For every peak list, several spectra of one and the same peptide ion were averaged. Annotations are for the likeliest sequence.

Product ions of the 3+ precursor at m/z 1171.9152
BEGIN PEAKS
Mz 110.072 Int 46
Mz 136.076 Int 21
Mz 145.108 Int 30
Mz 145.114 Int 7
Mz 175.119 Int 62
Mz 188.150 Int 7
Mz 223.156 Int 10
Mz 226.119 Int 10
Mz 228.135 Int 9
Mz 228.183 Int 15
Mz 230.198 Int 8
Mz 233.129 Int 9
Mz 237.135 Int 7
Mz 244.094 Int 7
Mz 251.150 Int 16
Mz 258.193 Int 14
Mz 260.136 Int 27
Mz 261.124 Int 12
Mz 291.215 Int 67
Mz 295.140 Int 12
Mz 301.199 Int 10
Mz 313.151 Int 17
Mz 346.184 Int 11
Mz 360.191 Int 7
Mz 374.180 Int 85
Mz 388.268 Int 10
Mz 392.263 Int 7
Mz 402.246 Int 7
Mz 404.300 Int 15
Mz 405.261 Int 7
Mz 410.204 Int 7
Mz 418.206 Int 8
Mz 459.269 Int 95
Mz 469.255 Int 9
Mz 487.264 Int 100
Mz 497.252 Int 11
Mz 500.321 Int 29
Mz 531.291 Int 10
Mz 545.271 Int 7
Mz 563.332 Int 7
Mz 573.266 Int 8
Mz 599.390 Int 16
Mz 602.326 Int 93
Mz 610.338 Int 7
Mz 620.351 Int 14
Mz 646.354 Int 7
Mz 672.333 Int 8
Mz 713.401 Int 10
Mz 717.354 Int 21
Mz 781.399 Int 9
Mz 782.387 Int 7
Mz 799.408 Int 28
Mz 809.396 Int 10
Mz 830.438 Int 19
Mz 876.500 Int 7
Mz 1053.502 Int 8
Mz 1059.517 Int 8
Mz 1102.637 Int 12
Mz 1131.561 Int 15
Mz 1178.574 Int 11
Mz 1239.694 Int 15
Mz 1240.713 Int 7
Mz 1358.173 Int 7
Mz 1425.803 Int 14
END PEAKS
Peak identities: 175.12 = y1 +R, 418.21 = y3 +QD, 531.29 = y4 +L, 602.33 = y5 +A, 717.35 = y6 +D, 830.44 = y7 +I, 1102.64 = y8 +K[iTRAQ4plex], 1239.69 = y9 +H, 620.35 = y9 2+, 1425.80 = y11 +SV, 713.40 = y11 2+, 1053.50 = y16 2+, 1178.57 = y18 2+ +HL, 1358.17 = y21 2+ +PYV, 260.14 = b1 +[iTRAQ4plex]-D, 374.18 = b2 +N, 487.26 = b3 +L, 799.41 = b6 +PTN, 1059.52 = b8 +PY, 469.26 = b3-H2O, 781.40 = b6-H2O, 782.39 = b6-NH3, 346.18 = a2, 459.27 = a3, 223.16 = internal HL-CO, 228.14 = internal NL, 233.13 = internal PY-CO, 237.14 = internal VH, 244.09 = internal QD, 251.15 = internal HL, 261.12 = internal PY, 295.14 = internal PTN-H2O, 313.15 = internal PTN, 360.19 = internal PYV, 410.20 = internal PTNP, 497.25 = internal PYVH, 573.27 = internal PTNPY, 610.34 = internal PYVHL, 672.33 = internal PTNPYV, 110.07 = immonium H, 136.08 = immonium Y, 145.11 = intact tag, 1240.71 = y9 M+1
Putative peptide: [iTRAQ4plex]-DNLPTNPYVHLFEEC[Carbamidomethyl]DSVHK[iTRAQ4plex]IDALQDR
Match probability: 0.99
Mods: an iTRAQ 4-plex tag on the N-terminus, carbamidomethylation on C15 and an iTRAQ 4-plex tag on K20; Elemental formula: C148[13C]6H237N41[15N]2O49S; Residues whose order the peaks leave open: P4-N6, P7-Y8, H10-L11, F12-D16, S17-V18, Q25-D26

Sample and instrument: Sample: Plasmodium falciparum. Fragmentation method: HCD.